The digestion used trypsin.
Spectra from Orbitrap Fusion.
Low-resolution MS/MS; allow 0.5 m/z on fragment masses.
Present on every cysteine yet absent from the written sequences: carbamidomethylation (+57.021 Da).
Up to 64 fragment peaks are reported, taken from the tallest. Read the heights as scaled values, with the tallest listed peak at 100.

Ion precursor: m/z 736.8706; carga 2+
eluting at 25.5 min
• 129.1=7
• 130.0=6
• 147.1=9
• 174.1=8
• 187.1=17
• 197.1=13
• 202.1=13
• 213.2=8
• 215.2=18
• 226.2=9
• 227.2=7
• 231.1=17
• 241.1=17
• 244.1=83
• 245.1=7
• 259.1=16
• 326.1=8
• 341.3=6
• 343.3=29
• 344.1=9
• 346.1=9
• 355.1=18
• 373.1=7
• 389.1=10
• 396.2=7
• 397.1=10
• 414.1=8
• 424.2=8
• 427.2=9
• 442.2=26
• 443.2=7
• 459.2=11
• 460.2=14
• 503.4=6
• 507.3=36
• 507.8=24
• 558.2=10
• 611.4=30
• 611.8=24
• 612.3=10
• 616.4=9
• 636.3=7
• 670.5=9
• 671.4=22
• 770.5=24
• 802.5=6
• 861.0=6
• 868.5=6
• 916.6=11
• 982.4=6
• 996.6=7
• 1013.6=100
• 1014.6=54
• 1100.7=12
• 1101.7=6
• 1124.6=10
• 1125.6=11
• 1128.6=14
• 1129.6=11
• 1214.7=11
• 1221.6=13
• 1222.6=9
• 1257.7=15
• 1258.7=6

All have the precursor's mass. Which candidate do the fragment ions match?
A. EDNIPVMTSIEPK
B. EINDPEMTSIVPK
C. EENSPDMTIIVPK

EENSPDMTIIVPK, listed as C. Series b and y, matched ions: 6 for A, 3 for B and 13 for C.

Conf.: 0.99
Labelled peaks: y1-H2O+ 129.1, y1+ 147.1, y2-H2O+ 226.2, a2+ 231.1, b2-H2O+ 241.1, y2+ 244.1, b2+ 259.1, y3+ 343.3, b3-H2O+ 355.1, b3+ 373.1, b4-H2O+ 442.2, b4+ 460.2, y9++ 507.3, y6+ 670.5, y8+ 916.6, y9-NH3+ 996.6, y9+ 1013.6, y9+ isotope 1014.6, y10+ 1100.7, y10+ isotope 1101.7, y11+ 1214.7